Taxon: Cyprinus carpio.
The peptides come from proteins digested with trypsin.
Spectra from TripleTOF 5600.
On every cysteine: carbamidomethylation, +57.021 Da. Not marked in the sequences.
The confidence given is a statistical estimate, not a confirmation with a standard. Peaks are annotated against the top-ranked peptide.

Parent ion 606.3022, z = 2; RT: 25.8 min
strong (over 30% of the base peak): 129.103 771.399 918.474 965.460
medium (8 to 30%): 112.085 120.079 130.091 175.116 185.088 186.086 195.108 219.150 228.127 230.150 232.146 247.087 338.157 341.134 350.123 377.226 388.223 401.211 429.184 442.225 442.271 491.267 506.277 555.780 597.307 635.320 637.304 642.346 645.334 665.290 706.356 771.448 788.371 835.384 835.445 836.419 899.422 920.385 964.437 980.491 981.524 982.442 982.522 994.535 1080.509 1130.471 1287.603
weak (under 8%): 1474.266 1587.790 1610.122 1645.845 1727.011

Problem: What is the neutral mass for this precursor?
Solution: Evaluating 2 × (m/z − 1.00728) gives 1210.590 Da.

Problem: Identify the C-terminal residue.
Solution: R, that is, arginine.

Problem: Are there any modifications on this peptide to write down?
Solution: Yes, namely oxidation on M9.

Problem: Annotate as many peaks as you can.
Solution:
* 112.085 = immonium R-NH3
* 120.079 = immonium F
* 175.116 = y1
* 230.150 = b2
* 377.226 = b3
* 401.211 = b7-H2O^2+
* 506.277 = y4
* 555.780 = y9^2+
* 597.307 = p-H2O^2+
* 635.320 = y5
* 706.356 = y6
* 771.399 = y7-CH4SO
* 835.384 = y7
* 964.437 = y8-H2O

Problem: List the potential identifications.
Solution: TKFEAELAM(ox)R
Est. probability: 0.90

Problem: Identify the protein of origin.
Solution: Keratin, type I cytoskeletal 47 kDa-like (LOC109084323, A0A9Q9ZTU0), residues 213 to 222 (not unique: other genes encoding it, 4).